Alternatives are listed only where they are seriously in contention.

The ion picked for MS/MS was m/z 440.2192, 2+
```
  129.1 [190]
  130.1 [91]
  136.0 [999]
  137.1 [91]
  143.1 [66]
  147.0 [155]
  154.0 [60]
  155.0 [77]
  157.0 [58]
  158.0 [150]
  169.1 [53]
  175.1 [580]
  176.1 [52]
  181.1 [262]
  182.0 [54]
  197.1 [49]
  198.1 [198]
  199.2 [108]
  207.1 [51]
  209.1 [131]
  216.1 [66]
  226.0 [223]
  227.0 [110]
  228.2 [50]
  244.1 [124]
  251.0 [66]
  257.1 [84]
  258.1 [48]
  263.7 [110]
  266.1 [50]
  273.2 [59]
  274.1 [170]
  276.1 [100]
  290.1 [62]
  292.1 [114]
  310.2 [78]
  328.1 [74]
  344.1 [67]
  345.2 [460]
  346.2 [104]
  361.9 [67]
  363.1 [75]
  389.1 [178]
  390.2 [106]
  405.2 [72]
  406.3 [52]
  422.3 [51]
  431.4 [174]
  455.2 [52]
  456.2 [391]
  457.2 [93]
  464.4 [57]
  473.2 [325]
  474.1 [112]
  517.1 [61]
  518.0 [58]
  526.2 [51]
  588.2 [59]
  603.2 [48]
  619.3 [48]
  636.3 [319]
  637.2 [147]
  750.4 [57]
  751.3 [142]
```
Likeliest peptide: QDYQAVR (0.90)
PTMs: none
Calculated monoisotopic mass: 878.4246 Da
Intensity explained: 59%
Ions assigned: [(136.0, "immonium Y"), (157.0, "y1-H2O+"), (158.0, "y1-NH3+"), (175.1, "y1+"), (226.0, "b2-H2O+"), (244.1, "b2+"), (257.1, "y2-NH3+"), (274.1, "y2+"), (328.1, "y3-NH3+"), (345.2, "y3+"), (389.1, "b3-H2O+"), (431.4, "p-H2O++"), (456.2, "y4-NH3+"), (457.2, "y4-NH3+ isotope"), (473.2, "y4+"), (474.1, "y4+ isotope"), (517.1, "b4-H2O+"), (588.2, "b5-H2O+"), (619.3, "y5-NH3+"), (636.3, "y5+"), (637.2, "y5+ isotope"), (751.3, "y6+")]

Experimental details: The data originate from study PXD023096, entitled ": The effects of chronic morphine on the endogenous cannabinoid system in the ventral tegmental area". In terms of species, the sample is from Rattus norvegicus. Sample conditions: strain: Sprague Dawley; material: ventral tegmental area tissue; extract: RIPA lysate, SDS-PAGE in-gel trypsin digest. Spectrometer: Orbitrap Fusion Lumos. The fragment scans are low resolution (about ±0.5 m/z).